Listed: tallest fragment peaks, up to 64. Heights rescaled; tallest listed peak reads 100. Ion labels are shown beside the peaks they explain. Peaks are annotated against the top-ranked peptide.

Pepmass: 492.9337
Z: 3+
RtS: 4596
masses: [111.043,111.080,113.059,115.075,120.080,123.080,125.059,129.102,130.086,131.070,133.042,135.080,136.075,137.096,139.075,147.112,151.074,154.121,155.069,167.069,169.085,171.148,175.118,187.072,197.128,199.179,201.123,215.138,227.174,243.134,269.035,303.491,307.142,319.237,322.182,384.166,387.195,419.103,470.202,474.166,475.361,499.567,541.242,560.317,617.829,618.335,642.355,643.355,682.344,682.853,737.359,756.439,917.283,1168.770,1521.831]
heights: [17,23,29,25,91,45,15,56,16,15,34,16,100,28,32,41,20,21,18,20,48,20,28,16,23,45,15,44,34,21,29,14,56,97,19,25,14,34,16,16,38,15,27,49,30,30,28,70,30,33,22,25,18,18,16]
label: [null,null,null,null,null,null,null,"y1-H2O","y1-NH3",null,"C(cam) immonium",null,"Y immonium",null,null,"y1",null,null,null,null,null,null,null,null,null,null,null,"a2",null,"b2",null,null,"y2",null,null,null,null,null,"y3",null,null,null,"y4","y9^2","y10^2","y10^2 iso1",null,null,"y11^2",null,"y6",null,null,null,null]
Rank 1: LEDLRIPVAYC(+57.02)K
Estimated confidence: almost certain, 99%
Competing matches: nothing close
Formula: C66H109N17O19S
Intensity explained: 33%
Backbone bonds with an ion: 8 of 11

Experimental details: Recorded for this sample: organism: bacterioplankton community (unclassified bacteria); material: seawater, 0.2-3 µm filter fraction (free-living bacteria); setting: coastal North Sea, 1 m depth, spring phytoplankton bloom; time: sampling day 7; time of day: 9 pm (late); fraction: gel slice 20. The digestion used trypsin. Spectra from Q Exactive, fragmentation method HCD.